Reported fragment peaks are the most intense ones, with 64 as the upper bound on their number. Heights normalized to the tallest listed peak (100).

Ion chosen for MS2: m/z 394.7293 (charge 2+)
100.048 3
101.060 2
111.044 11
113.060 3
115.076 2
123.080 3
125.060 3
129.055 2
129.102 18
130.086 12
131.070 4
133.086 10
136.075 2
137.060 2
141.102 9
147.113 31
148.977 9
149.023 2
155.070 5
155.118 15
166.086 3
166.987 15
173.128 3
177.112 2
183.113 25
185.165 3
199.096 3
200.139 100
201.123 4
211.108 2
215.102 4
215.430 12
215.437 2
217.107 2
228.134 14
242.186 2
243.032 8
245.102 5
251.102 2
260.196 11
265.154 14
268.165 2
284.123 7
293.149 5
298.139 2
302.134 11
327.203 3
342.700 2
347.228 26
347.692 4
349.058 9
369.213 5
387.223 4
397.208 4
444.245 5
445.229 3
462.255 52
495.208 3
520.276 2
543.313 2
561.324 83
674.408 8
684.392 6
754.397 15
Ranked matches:
  NLVDSLK, 99%
Mods: none
Elemental formula: C34H61N9O12
Intensity explained: 66%
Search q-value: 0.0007
Protein: Protein GrpE (grpE, Q59978)
Species: Synechocystis sp.
Residues whose order the peaks leave open: none
Matched peaks:
y(1): 147.113
y(2): 260.196
y(3): 347.228
y(4): 462.255
y(5): 561.324
y(6): 674.408
b(2): 228.134
b(3): 327.203
y(1)-18: 129.102
y(1)-17: 130.086
y(2)-18: 242.186
y(4)-18: 444.245
y(4)-17: 445.229
y(5)-18: 543.313
b(2)-17: 211.108
a(2): 200.139
int SL-28: 173.128
int SL-18: 183.113
int SL: 201.123
int VD: 215.102
int VDS-18: 284.123
int VDS: 302.134

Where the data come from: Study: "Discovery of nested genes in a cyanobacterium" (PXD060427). Organism: Synechocystis sp. PCC 6803. The study combined ribosome profiling and deep proteomics to identify nested genes in the cyanobacterium Synechocystis sp. PCC 6803. FLAG-tagged proteins, including nested-gene products and their host-gene products, with sfGFP-FLAG as control, were expressed from a rhamnose-inducible plasmid and subjected to anti-FLAG co-immunoprecipitation in triplicate. The sample: strain: PCC 6803 wild type; material: cells; genotype: wild type carrying rhamnose-inducible FLAG-tagged protein plasmid; medium: CD medium, high-density cultivation; time: 24 h after rhamnose induction; extract: anti-FLAG co-immunoprecipitation eluate. The protease used was trypsin. Mass spectrometer: Q Exactive HF. Where isotope peaks gave a fragment's charge, it was converted to its singly charged m/z.